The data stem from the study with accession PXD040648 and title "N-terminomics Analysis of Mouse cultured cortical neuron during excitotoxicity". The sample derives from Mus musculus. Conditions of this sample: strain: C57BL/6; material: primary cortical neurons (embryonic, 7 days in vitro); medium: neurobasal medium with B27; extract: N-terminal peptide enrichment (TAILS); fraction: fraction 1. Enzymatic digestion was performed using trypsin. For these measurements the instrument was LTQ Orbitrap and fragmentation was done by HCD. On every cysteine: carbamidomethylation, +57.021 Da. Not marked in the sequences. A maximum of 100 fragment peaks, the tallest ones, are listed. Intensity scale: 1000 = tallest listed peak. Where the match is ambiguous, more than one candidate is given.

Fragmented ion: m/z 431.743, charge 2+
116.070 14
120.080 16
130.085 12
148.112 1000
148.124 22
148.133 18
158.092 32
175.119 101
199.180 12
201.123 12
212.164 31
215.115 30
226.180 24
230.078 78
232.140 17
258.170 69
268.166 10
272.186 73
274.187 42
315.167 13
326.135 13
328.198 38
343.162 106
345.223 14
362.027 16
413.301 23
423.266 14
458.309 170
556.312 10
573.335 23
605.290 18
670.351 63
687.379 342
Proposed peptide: (+28.03)-FNDILGR
Chance of being right: 0.90
Modified residues: dimethylation on the N-terminus
Theoretical neutral mass: 861.4709 Da
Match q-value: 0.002
Protein match: Casein kinase II subunit alpha (Csnk2a1, Q60737)
Organism: Mus musculus
Fragment matches: 175.119 (y1), 232.140 (y2), 345.223 (y3), 458.309 (y4), 573.335 (y5), 687.379 (y6), 158.092 (y1-NH3), 215.115 (y2-NH3), 328.198 (y3-NH3), 556.312 (y5-NH3), 670.351 (b6-H2O), 148.112 (a1), 230.078 (ND internal), 343.162 (NDI internal), 120.080 (Imm-F)